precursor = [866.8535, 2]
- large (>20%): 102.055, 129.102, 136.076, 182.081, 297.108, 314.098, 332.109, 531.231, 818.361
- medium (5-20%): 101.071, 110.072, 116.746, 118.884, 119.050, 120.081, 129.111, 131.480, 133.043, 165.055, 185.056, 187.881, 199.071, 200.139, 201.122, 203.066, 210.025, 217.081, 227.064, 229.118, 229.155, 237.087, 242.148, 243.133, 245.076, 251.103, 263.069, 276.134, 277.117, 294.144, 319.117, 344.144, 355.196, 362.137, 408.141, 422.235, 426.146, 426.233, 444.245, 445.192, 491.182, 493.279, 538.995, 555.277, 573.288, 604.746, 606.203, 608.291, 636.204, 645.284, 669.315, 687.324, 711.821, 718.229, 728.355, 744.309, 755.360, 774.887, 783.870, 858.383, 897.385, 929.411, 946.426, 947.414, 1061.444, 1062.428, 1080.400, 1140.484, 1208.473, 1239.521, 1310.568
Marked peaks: {"imm. Q": 101.071, "imm. E": 102.055, "imm. Y": 136.076, "y1+": 182.081, "b2-H2O+": 185.056, "b2+": 203.066, "y2+": 297.108, "b3-H2O+": 314.098, "b3+": 332.109, "int(VED)": 344.144, "int(DM(ox)V)": 362.137, "y3-H2O+": 408.141, "y3+": 426.146, "b4+": 445.192, "int(DM(ox)VE)": 491.182, "b9++": 531.231, "b5-H2O+": 555.277, "b5+": 573.288, "b10++": 604.746, "b11-H2O++": 645.284, "b6-H2O+": 669.315, "b6+": 687.324, "b7+": 818.361, "b8-NH3+": 929.411, "b8+": 946.426, "b9+": 1061.444, "b10+": 1208.473}
First choice: DSELKNMQDM(ox)VEDY
P(correct): 99%
Molecular formula: C70H109N17O30S2 | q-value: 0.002 | From protein: Keratin, type II cytoskeletal 1 (KRT1, P04264) | Protein positions: 253-266 | Measured neutral mass: 1731.692 Da | Stretches of unproven order: D1-S2

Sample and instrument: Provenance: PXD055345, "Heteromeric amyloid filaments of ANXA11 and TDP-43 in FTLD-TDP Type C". The analysed material came from Homo sapiens. Conditions of this sample: material: prefrontal cortex, sarkosyl-insoluble filament extract; clinical group: FTLD-TDP type C; extract: sarkosyl-insoluble, chymotrypsin digest; fraction: 1. Proteins were digested with chymotrypsin. For these measurements the instrument was Q Exactive Plus and fragmentation was done by HCD.